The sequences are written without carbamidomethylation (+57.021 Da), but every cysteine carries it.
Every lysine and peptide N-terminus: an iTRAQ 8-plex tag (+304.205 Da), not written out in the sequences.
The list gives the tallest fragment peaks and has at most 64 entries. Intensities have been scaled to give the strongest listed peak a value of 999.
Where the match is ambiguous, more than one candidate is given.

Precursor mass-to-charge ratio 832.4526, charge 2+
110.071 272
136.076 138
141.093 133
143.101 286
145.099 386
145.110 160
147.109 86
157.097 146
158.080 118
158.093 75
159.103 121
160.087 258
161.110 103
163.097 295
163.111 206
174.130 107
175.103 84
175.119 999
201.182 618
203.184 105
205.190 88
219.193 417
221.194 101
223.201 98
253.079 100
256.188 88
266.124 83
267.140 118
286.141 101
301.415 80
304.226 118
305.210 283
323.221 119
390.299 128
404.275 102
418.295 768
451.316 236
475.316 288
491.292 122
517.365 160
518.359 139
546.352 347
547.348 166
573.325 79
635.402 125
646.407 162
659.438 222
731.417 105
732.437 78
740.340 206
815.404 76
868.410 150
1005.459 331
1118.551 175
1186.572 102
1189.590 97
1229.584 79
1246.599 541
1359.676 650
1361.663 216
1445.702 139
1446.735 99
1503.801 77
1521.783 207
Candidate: LGAIHQGYMVDR [99%]
Modifications: only the fixed ones
Precursor error: +5.3 ppm
Bond coverage: 8 of 11
Neutral mass: 1662.891 Da
Cleavage: one end was not made by the enzyme
Matched peaks:
175.119 y1
740.340 y6
868.410 y7
1005.459 y8
1118.551 y9
1189.590 y10
1246.599 y11
418.295 b1
475.316 b2
546.352 b3
659.438 b4
491.292 b7^2
158.093 y1-NH3
1229.584 y11-NH3
390.299 a1
518.359 a3
110.071 imm. H
136.076 imm. Y
305.210 tag ion

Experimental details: Origin (species): Penaeus vannamei. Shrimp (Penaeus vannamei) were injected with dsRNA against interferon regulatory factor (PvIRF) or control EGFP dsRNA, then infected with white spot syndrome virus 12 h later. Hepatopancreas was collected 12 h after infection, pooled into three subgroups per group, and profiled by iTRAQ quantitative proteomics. Sample details: material: hepatopancreas; treatment: white spot syndrome virus infection; time: 12 h post infection. Protease: trypsin. Instrument used: Q Exactive HF.